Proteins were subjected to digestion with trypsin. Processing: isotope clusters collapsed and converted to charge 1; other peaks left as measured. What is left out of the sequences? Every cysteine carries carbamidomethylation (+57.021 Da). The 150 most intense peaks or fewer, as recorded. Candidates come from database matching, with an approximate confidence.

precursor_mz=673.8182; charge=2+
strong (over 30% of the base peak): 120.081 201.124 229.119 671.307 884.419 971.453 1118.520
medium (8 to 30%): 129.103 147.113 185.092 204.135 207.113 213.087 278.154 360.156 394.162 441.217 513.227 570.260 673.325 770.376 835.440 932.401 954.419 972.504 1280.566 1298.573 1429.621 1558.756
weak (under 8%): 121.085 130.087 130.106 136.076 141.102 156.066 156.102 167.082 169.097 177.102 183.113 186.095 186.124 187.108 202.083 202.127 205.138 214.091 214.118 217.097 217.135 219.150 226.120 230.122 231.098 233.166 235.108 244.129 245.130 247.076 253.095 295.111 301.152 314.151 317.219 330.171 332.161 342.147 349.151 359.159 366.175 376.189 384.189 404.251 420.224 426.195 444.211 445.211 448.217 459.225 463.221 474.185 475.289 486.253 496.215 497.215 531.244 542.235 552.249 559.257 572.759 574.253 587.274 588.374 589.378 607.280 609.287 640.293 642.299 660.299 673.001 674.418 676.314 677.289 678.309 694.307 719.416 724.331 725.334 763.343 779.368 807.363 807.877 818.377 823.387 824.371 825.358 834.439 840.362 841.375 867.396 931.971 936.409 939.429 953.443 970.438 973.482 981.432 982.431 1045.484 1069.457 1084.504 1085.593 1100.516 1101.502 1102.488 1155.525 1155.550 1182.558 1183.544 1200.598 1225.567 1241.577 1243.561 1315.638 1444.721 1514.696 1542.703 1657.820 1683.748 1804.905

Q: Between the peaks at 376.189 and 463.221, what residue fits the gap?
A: The residue mass of serine (S) is 87.032, which matches the gap of 87.032.

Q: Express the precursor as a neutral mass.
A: Mass (neutral) 1345.622 Da, computed as (m/z − 1.00728) × 2.

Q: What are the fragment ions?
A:
120.08 → Imm-F
121.09 → Imm-F 13C
129.10 → y1-H2O
130.09 → y1-NH3
130.11 → y1-H2O 13C
136.08 → Imm-Y
147.11 → y1
186.12 → NV-CO internal
201.12 → a2
202.08 → SN internal
202.13 → a2 13C
207.11 → FS-CO internal
213.09 → TE-H2O internal
214.09 → TE-H2O internal 13C
214.12 → NV internal
217.10 → FS-H2O internal
229.12 → b2
230.12 → b2 13C
231.10 → TE internal
235.11 → FS internal
278.15 → y2
295.11 → YM internal
301.15 → SNV internal
349.15 → FSN internal
376.19 → b3
394.16 → TEY internal
441.22 → y3
444.21 → NVTE internal
445.21 → b4-H2O
448.22 → FSNV internal
463.22 → b4
552.25 → y4-H2O
559.26 → b5-H2O
570.26 → y4
671.31 → y5
770.38 → y6
867.40 → y7-NH3
884.42 → y7
953.44 → y8-H2O
954.42 → y8-NH3
971.45 → y8
1100.52 → y9-H2O
1101.50 → y9-NH3
1118.52 → y9

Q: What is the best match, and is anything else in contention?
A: {"DLFSNVTEYMK": "99%"}

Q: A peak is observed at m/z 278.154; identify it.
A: At m/z 278.154: y2, corresponding to the last 2 residues (MK), charge 1+.

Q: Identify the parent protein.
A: Tetratricopeptide repeat protein 27 (LOC113508758, A0A7E5X547, Trichoplusia ni), residues 773 to 783.

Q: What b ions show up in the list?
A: b2, b3 and b4.

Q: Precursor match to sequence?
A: m/z (calc) = 673.8185; error = -0.4 ppm.